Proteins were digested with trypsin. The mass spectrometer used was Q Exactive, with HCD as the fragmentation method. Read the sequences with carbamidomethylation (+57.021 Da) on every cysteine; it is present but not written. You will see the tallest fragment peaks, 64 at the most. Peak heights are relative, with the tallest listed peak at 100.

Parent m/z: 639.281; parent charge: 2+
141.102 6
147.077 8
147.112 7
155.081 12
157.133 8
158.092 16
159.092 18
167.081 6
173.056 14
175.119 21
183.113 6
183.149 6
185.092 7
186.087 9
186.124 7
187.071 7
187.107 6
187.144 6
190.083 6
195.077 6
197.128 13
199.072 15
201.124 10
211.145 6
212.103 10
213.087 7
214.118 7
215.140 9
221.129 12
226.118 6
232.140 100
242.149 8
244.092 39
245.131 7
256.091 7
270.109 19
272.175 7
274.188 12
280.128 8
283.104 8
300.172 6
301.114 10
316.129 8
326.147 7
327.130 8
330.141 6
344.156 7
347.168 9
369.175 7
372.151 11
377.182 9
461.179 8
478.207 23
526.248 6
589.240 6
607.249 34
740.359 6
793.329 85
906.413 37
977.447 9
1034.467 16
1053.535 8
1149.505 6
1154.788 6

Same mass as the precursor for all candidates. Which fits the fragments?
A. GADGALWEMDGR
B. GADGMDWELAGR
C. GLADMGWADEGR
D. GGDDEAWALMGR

The answer is A, GADGALWEMDGR.

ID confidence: 0.99
Ions assigned: 232.140 y2 | 793.329 y6 | 244.092 b3 | 906.413 y7 | 607.249 y5 | 478.207 y4 | 175.119 y1 | 159.092 imm W | 1034.467 y9 | 158.092 y1-NH3 | 173.056 internal DG | 372.151 b5 | 301.114 b4 | 977.447 y8 | 347.168 y3 | 316.129 internal WE | 283.104 b4-H2O | 242.149 internal GAL | 461.179 y4-NH3 | 187.071 internal AD | 344.156 a5 | 272.175 internal LW-CO | 1149.505 y10 | 330.141 y3-NH3 | 300.172 internal LW | 589.240 y5-H2O